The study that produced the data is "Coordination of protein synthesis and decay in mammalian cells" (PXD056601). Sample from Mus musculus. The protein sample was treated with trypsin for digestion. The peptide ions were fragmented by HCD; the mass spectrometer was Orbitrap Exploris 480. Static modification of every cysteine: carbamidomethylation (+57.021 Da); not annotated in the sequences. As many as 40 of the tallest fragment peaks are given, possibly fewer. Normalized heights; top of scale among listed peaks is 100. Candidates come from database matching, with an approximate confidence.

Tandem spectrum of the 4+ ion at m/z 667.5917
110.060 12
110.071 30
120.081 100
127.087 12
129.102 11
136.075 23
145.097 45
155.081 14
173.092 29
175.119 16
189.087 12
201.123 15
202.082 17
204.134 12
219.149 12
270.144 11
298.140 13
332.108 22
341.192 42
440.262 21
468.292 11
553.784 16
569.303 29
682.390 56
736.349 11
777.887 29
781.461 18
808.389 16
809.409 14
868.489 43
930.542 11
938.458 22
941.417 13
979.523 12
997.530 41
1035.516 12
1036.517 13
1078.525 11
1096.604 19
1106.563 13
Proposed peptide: ATSNLTQEHMPTLFVESVLEVHGK - 0.90
Modifications: none
Molecular formula: C117H187N31O38S
Precursor mass error: +0.1 ppm
Matched intensity: 63%
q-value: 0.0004
Protein match: Cullin-2 (Cul2, Q9D4H8)
Protein positions: 326-349
Species: Mus musculus
Fragment annotation:
| m/z | ion |
|---|---|
| 204.134 | y2 |
| 341.192 | y3 |
| 440.262 | y4 |
| 569.303 | y5 |
| 682.390 | y6 |
| 781.461 | y7 |
| 868.489 | y8 |
| 997.530 | y9 |
| 1096.604 | y10 |
| 173.092 | b2 |
| 129.102 | y1-H2O |
| 979.523 | y9-H2O |
| 155.081 | b2-H2O |
| 145.097 | a2 |
| 189.087 | internal TS |
| 202.082 | internal SN |
| 110.071 | immonium H |
| 120.081 | immonium F |